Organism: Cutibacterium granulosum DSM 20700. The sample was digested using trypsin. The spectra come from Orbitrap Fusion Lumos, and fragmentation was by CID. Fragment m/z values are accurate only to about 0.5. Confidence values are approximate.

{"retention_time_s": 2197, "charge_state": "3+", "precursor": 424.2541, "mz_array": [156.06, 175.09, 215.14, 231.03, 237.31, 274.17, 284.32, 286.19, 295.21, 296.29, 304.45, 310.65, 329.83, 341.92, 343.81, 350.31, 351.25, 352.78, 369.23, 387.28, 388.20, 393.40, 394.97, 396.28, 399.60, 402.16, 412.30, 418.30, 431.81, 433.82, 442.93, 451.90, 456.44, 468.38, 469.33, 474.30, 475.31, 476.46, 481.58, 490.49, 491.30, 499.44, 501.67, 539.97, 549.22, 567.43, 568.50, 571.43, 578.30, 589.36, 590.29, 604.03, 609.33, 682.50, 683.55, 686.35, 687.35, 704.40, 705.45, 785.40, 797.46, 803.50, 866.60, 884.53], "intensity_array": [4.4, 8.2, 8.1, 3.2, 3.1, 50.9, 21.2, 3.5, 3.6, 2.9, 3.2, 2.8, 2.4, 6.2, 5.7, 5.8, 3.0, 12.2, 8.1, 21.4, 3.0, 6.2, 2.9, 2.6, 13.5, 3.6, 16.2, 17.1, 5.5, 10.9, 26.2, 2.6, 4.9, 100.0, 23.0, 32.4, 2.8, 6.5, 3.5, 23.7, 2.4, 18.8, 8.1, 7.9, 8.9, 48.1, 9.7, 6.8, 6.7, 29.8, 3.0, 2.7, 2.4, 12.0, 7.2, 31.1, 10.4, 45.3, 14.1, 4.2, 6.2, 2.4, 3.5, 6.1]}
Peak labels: 175.09 = y1 | 274.17 = y2 | 284.32 = b5^2 | 295.21 = y5^2 | 341.92 = b6^2 | 352.78 = y6^2 | 369.23 = b3 | 387.28 = y3 | 388.20 = y3 iso1 | 399.60 = b7^2 | 402.16 = y7^2 | 418.30 = prec-18^3 | 433.82 = b8-18^2 | 442.93 = b8^2 or y8-18^2 | 451.90 = y8^2 | 468.38 = b4 | 469.33 = b4 iso1 | 474.30 = y4 | 475.31 = y4 iso1 | 490.49 = b9-18^2 | 499.44 = b9^2 | 501.67 = y9^2 | 567.43 = b5 | 568.50 = b5 iso1 | 589.36 = y5 | 590.29 = y5 iso1 | 682.50 = b6 | 704.40 = y6 | 705.45 = y6 iso1 | 785.40 = y7-18 | 797.46 = b7 | 803.50 = y7 | 884.53 = b8
Best match: RLVVVDDSIVR
Probability correct: 0.99
Precursor mass error: -0.0 ppm
Observed mass: 1269.740 Da
Order taken from the database: R1-L2